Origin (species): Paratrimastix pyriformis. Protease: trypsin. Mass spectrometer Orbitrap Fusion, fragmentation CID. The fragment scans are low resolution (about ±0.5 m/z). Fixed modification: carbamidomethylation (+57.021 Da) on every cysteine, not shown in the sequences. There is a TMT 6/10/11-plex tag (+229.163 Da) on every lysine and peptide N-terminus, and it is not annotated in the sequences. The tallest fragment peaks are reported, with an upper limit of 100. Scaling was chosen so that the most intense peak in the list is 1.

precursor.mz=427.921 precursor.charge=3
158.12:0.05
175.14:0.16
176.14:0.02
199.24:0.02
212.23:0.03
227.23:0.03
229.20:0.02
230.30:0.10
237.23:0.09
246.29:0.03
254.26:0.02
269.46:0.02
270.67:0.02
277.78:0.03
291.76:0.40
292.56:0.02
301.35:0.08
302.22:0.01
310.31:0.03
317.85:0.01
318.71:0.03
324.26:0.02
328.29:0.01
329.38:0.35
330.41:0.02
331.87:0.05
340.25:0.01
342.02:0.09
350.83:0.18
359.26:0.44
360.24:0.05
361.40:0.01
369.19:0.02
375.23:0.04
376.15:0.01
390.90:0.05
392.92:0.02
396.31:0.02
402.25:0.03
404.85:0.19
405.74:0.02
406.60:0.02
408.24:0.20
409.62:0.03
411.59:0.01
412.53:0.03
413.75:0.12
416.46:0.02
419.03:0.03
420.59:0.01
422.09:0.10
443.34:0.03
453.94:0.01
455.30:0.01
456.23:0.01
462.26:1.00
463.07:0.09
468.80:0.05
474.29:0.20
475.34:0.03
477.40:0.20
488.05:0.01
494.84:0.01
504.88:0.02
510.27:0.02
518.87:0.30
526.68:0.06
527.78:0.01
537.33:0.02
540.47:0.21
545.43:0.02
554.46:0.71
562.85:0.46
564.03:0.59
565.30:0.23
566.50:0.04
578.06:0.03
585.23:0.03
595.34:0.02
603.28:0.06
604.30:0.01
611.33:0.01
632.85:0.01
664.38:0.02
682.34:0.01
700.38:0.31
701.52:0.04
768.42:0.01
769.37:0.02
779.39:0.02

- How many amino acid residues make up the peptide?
  Number of residues: 9.

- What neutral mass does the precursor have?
  It comes to 1280.741 Da, via (m/z − 1.00728) × 3.

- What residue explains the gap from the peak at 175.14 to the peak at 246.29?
  The gap comes to 71.15. The residue that fits is alanine (A), residue mass 71.04.

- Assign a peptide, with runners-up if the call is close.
  VPRPEDLAR
Assignment confidence: firm, 99%

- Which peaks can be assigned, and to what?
  y1-NH3 at 158.12 | y1 at 175.14 | y2 at 246.29 | b3(2+) at 291.76 | a1 at 301.35 | b1 at 329.38 | y6(2+) at 350.83 | y3 at 359.26 | y3 iso1 at 360.24 | b5(2+) at 404.85 | b2-H2O at 408.24 | precursor-H2O(3+) at 422.09 | b6(2+) at 462.26 | y4 at 474.29 | y4 iso1 at 475.34 | y8(2+) at 477.40 | b7(2+) at 518.87 | a3 or b8(2+) at 554.46 | b3-NH3 at 565.30 | y5 at 603.28 | y5 iso1 at 604.30 | y6 at 700.38 | y6 iso1 at 701.52

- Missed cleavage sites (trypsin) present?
  None present.

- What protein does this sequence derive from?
  Signal recognition particle subunit SRP68 (PAPYR_11330, A0ABQ8U6U6), residues 511 to 519.

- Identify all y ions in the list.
  y1, y2, y3, y4, y5, y6 and y8.

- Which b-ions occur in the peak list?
  b1, b3, b5, b6 and b7.